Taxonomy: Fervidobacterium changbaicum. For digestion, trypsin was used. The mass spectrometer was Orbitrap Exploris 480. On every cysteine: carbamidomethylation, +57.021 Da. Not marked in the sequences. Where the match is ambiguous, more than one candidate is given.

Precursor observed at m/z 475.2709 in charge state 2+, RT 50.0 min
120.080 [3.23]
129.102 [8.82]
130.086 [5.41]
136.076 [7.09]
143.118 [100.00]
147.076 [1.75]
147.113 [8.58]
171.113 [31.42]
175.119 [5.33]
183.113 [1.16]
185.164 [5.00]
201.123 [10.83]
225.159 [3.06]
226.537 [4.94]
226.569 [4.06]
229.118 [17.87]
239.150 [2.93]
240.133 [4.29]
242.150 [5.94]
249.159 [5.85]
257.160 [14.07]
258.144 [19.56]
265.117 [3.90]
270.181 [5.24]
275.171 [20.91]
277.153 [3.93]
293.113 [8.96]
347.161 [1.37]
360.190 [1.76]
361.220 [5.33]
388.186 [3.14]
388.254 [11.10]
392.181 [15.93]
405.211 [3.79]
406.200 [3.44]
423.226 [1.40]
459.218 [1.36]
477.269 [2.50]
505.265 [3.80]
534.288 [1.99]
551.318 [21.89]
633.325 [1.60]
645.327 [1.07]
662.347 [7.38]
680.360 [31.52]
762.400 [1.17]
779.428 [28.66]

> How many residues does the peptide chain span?
8 residues.

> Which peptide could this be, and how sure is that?
GLVEYIQK (prob. 99%)

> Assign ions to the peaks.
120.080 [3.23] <unassigned>
129.102 [8.82] <y1-H2O+>
130.086 [5.41] <y1-NH3+>
136.076 [7.09] <Y immonium>
143.118 [100.00] <a2+>
147.076 [1.75] <unassigned>
147.113 [8.58] <y1+>
171.113 [31.42] <b2+>
175.119 [5.33] <unassigned>
183.113 [1.16] <unassigned>
185.164 [5.00] <unassigned>
201.123 [10.83] <internal-VE-CO>
225.159 [3.06] <unassigned>
226.537 [4.94] <unassigned>
226.569 [4.06] <unassigned>
229.118 [17.87] <internal-VE>
239.150 [2.93] <unassigned>
240.133 [4.29] <unassigned>
242.150 [5.94] <internal-IQ>
249.159 [5.85] <internal-YI-CO>
257.160 [14.07] <y2-H2O+>
258.144 [19.56] <y2-NH3+>
265.117 [3.90] <internal-EY-CO>
270.181 [5.24] <b3+>
275.171 [20.91] <y2+>
277.153 [3.93] <internal-YI>
293.113 [8.96] <internal-EY>
347.161 [1.37] <unassigned>
360.190 [1.76] <unassigned>
361.220 [5.33] <unassigned>
388.186 [3.14] <unassigned>
388.254 [11.10] <y3+>
392.181 [15.93] <internal-VEY>
405.211 [3.79] <internal-YIQ>
406.200 [3.44] <unassigned>
423.226 [1.40] <unassigned>
459.218 [1.36] <unassigned>
477.269 [2.50] <unassigned>
505.265 [3.80] <internal-LVEY>
534.288 [1.99] <y4-NH3+>
551.318 [21.89] <y4+>
633.325 [1.60] <unassigned>
645.327 [1.07] <unassigned>
662.347 [7.38] <y5-H2O+>
680.360 [31.52] <y5+>
762.400 [1.17] <y6-NH3+>
779.428 [28.66] <y6+>